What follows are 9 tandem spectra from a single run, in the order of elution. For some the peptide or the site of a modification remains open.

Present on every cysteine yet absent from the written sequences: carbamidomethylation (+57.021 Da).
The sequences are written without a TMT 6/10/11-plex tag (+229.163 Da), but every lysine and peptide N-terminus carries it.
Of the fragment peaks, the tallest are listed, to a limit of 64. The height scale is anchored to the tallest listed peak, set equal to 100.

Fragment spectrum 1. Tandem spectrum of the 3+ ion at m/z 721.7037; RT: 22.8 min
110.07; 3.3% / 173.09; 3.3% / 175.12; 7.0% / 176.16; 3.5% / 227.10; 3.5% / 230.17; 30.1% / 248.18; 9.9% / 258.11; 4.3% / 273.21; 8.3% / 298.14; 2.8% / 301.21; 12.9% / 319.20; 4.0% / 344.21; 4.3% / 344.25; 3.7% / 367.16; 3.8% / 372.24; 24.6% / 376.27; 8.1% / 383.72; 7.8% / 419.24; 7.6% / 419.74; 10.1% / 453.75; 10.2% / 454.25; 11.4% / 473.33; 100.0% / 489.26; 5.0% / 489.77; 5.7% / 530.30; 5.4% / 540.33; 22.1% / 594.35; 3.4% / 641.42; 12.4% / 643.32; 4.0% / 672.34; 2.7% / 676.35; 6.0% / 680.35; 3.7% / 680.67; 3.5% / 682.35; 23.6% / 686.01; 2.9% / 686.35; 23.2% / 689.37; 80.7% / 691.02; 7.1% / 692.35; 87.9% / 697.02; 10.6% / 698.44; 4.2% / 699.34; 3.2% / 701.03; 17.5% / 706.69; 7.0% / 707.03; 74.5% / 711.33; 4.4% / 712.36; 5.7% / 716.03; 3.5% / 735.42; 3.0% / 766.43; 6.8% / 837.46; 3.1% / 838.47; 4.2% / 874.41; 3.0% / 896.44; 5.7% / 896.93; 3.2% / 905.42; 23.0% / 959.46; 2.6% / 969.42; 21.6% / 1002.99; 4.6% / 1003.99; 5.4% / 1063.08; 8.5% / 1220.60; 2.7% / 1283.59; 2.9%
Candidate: AAPAPEASASTAETPAPK + a calcium ion in place of two protons (+37.947 Da) (site open), probability 40%
Fragment assignments: 376.27 [y1], 473.33 [y2], 641.42 [y4], 699.34 [y12 2+], 896.44 [y16 2+], 301.21 [b1], 372.24 [b2], 540.33 [b4], 766.43 [b6], 837.46 [b7], 273.21 [a1], 344.25 [a2], 716.03 [precursor-NH3 3+], 298.14 [internal-APE], 230.17 [intact tag]

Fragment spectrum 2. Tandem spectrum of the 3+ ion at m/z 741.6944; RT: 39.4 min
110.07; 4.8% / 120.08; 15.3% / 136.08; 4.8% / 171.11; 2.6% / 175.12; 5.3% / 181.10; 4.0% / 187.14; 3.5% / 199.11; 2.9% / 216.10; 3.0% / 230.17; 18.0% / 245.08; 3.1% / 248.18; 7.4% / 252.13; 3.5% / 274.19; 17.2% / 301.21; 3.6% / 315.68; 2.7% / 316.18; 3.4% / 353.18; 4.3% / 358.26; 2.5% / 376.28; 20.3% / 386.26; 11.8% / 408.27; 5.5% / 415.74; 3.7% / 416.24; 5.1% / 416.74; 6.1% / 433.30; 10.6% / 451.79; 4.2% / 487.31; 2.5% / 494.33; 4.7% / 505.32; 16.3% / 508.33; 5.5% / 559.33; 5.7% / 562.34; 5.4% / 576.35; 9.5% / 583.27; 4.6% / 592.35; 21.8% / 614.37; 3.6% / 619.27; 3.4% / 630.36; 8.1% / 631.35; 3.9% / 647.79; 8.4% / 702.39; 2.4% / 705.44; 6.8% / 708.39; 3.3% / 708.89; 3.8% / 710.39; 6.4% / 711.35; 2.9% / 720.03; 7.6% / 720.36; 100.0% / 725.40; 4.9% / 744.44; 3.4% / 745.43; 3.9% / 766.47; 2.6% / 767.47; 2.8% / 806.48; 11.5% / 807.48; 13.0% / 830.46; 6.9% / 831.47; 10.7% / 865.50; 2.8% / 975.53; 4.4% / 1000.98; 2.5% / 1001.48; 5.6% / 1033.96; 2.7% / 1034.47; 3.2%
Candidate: AM(+15.99)GPVIDEMASEYEGK, carrying a sodium ion in place of a proton (+21.982 Da) at an undetermined site, probability 30%; AMGPVIDEM(+15.99)ASEYEGK and a sodium ion in place of a proton (+21.982 Da), position not fixed by the fragments, probability 10%
The doubt is over which residue is modified.
Fragment assignments (top candidate): 376.28 [y1], 433.30 [y2], 562.34 [y3], 725.40 [y4], 583.27 [y8 2+], 647.79 [y9 2+], 301.21 [b1], 358.26 [y1-H2O], 865.50 [b7-CH4SO], 720.36 [precursor-CH4SO 3+], 136.08 [Imm-Y], 230.17 [intact tag]

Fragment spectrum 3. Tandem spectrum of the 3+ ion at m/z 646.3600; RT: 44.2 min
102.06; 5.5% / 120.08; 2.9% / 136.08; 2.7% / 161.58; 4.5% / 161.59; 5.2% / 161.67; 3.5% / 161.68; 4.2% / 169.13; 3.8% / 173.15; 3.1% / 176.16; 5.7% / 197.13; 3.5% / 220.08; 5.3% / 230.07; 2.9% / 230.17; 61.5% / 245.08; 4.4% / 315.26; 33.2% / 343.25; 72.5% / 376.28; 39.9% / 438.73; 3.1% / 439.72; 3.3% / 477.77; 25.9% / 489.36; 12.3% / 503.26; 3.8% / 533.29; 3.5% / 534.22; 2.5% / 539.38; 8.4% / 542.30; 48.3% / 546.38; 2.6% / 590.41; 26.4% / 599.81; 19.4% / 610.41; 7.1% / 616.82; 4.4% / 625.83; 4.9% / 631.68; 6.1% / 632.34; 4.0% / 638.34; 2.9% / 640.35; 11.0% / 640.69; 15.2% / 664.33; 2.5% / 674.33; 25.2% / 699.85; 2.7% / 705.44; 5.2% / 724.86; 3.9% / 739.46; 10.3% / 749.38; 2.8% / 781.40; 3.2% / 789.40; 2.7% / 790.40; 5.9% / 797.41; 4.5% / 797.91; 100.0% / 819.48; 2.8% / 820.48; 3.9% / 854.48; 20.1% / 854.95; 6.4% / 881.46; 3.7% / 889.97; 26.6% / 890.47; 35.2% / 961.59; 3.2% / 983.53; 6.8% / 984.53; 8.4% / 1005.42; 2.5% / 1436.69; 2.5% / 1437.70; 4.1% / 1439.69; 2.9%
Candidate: unknown

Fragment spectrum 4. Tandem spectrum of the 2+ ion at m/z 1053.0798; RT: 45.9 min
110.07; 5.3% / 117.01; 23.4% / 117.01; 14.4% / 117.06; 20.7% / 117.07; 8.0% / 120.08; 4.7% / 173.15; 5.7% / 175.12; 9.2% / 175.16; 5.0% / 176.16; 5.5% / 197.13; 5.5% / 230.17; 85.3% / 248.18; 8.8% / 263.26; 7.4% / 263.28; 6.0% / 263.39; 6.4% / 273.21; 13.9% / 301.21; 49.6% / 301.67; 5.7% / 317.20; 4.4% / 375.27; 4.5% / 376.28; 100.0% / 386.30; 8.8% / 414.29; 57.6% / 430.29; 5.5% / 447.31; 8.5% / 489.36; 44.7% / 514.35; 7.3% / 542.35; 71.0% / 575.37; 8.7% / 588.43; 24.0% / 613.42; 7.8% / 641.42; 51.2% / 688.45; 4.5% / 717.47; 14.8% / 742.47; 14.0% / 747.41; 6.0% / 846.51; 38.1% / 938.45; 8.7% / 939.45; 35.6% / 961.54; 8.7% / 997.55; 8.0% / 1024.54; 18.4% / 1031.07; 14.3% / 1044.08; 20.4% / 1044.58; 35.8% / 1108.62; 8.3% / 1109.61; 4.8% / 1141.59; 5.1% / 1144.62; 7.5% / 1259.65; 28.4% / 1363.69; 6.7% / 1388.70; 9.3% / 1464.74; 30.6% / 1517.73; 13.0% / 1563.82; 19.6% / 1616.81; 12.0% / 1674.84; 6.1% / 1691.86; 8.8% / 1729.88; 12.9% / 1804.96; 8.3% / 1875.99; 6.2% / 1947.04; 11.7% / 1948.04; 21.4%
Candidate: ALQVTDGT(-18.01)FDEEVLK, probability 55%; ALQVTD(-18.01)GTFDEEVLK, probability 30%
The doubt is over which residue is modified.
Fragment assignments (top candidate): 376.28 [y1], 489.36 [y2], 588.43 [y3], 717.47 [y4], 846.51 [y5], 961.54 [y6], 1363.69 [y10], 1464.74 [y11], 1563.82 [y12], 1691.86 [y13], 1804.96 [y14], 301.21 [b1], 414.29 [b2], 542.35 [b3], 641.42 [b4], 742.47 [b5], 997.55 [b8], 1144.62 [b9], 1259.65 [b10], 1388.70 [b11], 1517.73 [b12], 1616.81 [b13], 1729.88 [b14], 1674.84 [y13-NH3], 273.21 [a1], 386.30 [a2], 514.35 [a3], 613.42 [a4], 1044.08 [precursor-H2O 2+], 120.08 [Imm-F], 230.17 [intact tag], 1044.58 [precursor-H2O 2+ 13C]

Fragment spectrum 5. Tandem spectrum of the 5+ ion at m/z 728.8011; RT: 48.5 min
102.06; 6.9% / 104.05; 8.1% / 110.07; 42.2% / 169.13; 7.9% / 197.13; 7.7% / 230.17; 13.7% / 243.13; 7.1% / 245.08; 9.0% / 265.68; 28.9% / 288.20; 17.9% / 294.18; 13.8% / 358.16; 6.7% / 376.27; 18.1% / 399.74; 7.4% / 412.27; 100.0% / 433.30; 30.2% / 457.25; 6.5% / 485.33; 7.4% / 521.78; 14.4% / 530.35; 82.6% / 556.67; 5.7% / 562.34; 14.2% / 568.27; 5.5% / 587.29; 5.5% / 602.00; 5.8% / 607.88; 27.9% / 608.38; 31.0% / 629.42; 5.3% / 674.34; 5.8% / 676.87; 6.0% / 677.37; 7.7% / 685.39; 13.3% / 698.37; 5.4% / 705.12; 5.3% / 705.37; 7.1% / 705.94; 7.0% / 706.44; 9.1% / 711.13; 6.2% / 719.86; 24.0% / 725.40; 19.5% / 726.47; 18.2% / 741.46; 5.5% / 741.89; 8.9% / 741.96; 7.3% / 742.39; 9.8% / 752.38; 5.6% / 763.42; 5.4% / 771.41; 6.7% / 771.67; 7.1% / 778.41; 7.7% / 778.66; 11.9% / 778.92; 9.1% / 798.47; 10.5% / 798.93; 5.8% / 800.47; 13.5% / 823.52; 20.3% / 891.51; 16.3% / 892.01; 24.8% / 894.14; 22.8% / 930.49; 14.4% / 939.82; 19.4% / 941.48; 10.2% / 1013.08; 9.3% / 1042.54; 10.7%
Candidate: GVVLSDGKPVANADLEIEFMNHPPVPGK, carrying a sodium ion in place of a proton (+21.982 Da) at an undetermined site, probability 90%
Fragment assignments: 376.27 [y1], 433.30 [y2], 530.35 [y3], 265.68 [y3 2+], 629.42 [y4], 726.47 [y5], 823.52 [y6], 412.27 [y6 2+], 676.87 [y10 2+], 752.38 [y11 2+], 485.33 [b3], 800.47 [b6], 607.88 [b8 2+], 705.94 [b10 2+], 741.46 [b11 2+], 891.51 [b14 2+], 939.82 [b22 3+], 725.40 [precursor-NH3 5+], 169.13 [internal-PV-CO], 197.13 [internal-PV], 243.13 [internal-LE], 294.18 [internal-PPV], 358.16 [internal-DLE], 568.27 [internal-PVANAD], 102.06 [Imm-E], 104.05 [Imm-M], 110.07 [Imm-H], 230.17 [intact tag], 608.38 [b8 2+ 13C], 677.37 [y10 2+ 13C], 706.44 [b10 2+ 13C], 741.96 [b11 2+ 13C], 892.01 [b14 2+ 13C]

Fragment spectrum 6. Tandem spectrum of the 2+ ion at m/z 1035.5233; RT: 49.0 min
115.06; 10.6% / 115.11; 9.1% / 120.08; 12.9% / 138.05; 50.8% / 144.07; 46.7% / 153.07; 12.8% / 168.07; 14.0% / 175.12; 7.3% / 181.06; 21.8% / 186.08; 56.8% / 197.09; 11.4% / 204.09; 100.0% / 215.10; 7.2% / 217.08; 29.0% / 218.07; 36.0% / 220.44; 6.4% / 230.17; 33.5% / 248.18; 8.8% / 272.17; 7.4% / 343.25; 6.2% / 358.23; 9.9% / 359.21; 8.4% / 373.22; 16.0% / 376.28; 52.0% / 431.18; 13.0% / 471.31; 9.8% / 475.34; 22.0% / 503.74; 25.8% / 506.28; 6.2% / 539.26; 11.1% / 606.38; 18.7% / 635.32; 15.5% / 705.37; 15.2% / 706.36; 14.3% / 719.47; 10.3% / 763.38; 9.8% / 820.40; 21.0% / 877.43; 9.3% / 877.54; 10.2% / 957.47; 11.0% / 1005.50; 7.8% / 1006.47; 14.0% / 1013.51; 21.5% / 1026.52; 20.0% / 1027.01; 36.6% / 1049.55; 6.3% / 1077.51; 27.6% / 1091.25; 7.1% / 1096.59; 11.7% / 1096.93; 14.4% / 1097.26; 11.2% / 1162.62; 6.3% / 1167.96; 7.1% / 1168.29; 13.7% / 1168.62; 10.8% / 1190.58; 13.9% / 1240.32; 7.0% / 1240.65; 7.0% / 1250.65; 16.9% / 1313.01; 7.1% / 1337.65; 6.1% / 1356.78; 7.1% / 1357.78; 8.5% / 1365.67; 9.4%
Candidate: QIPDDMELIYVETPR plus a sodium ion in place of a proton (+21.982 Da), site not determined, probability 75%
Fragment assignments: 175.12 [y1], 272.17 [y2], 373.22 [y3], 1250.65 [y10], 1365.67 [y11], 358.23 [b1], 471.31 [b2], 705.37 [b4], 820.40 [b5], 1026.52 [precursor-H2O 2+], 1027.01 [precursor-NH3 2+], 230.17 [intact tag]

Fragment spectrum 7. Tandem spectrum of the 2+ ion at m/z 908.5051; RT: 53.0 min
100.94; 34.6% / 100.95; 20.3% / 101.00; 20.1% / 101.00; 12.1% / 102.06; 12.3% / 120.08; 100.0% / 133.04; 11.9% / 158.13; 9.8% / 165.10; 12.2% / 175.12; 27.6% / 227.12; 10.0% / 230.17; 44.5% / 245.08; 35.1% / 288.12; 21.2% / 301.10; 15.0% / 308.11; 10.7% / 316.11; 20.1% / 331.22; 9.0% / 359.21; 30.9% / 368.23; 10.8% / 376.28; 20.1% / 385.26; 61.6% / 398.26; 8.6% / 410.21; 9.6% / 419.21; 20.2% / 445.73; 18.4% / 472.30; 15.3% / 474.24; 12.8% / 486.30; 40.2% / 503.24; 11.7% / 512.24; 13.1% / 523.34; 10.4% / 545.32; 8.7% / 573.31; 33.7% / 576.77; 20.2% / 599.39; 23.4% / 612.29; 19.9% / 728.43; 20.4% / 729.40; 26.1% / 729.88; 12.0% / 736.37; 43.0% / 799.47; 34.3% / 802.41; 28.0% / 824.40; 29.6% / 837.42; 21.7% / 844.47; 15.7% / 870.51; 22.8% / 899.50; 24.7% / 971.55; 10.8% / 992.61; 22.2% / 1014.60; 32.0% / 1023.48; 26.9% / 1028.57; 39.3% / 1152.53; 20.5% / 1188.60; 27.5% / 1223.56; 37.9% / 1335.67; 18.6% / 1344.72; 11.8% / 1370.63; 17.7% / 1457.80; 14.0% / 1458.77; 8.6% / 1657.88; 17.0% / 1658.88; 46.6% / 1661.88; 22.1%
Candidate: ELSQDAVLWFK with a sodium ion in place of a proton (+21.982 Da); the site is not settled, probability 90%
Fragment assignments: 376.28 [y1], 523.34 [y2], 992.61 [y6], 1344.72 [y9], 1457.80 [y10], 729.40 [y10 2+], 359.21 [b1], 472.30 [b2], 824.40 [b5], 331.22 [a1], 899.50 [precursor-H2O 2+], 102.06 [Imm-E], 120.08 [Imm-F], 230.17 [intact tag]

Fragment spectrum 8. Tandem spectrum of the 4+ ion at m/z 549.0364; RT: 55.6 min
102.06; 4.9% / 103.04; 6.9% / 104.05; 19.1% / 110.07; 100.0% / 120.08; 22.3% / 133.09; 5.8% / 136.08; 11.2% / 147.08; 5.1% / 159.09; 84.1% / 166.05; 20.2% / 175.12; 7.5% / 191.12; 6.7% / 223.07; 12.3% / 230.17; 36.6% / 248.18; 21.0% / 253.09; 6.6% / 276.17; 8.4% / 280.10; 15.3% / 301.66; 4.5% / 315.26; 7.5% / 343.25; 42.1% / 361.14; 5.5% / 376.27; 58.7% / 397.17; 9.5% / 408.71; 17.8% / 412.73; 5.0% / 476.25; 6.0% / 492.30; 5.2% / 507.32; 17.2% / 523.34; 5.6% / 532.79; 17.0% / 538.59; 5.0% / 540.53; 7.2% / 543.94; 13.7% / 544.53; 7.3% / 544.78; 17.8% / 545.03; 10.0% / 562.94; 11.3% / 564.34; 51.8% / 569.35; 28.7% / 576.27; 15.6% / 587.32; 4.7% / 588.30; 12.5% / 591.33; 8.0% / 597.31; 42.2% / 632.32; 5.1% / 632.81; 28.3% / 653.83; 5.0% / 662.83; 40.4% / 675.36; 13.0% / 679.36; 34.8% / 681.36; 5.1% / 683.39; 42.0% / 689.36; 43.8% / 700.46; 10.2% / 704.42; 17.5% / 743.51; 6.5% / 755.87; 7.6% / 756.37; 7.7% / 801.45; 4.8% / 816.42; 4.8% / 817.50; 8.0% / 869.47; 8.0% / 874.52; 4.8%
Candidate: not identified

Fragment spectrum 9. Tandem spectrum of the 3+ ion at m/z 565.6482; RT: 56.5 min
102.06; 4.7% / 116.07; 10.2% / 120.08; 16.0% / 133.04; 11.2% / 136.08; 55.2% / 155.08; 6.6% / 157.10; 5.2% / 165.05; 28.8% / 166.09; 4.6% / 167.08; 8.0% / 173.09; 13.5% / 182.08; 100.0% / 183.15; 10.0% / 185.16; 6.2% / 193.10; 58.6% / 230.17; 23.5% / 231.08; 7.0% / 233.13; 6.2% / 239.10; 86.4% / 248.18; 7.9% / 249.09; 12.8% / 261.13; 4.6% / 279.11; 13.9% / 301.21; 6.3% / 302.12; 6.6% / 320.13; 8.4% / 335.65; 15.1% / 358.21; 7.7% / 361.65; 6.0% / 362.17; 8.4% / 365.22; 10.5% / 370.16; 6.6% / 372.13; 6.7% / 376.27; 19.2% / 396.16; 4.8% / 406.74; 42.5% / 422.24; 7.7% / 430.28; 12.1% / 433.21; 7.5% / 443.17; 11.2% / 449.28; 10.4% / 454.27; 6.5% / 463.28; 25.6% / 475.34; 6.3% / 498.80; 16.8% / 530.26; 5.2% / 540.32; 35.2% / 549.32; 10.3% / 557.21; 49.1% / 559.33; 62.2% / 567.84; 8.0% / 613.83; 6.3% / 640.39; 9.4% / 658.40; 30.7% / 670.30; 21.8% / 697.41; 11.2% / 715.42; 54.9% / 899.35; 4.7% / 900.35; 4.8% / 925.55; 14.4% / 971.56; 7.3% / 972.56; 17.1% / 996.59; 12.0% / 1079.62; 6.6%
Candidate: SIEVGPLATM(+15.99)LVGY, probability 99%
Error: +3.8 ppm
Backbone bonds with an ion: 8 of 13
Fragment assignments: 182.08 [y1], 239.10 [y2], 430.28 [b2], 559.33 [b3], 658.40 [b4], 715.42 [b5], 925.55 [b7], 996.59 [b8], 640.39 [b4-H2O], 697.41 [b5-H2O], 1079.62 [b9-H2O], 155.08 [internal-GP], 157.10 [internal-VG], 173.09 [internal-AT], 231.08 [internal-TM(+15.99)-H2O], 233.13 [internal-M(+15.99)L-CO], 249.09 [internal-TM(+15.99)], 261.13 [internal-M(+15.99)L], 302.12 [internal-ATM(+15.99)-H2O], 320.13 [internal-ATM(+15.99)], 362.17 [internal-TM(+15.99)L], 433.21 [internal-LATM(+15.99)], 530.26 [internal-PLATM(+15.99)], 102.06 [Imm-E], 136.08 [Imm-Y], 230.17 [intact tag]

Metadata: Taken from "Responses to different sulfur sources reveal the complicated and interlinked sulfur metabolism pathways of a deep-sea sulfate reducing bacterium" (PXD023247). Sample origin: Oceanidesulfovibrio marinus. Sample details: run type: fraction series; strain: CS1; material: cells. Proteins were cut into peptides with trypsin. Fragmentation: HCD; instrument: Q Exactive Plus.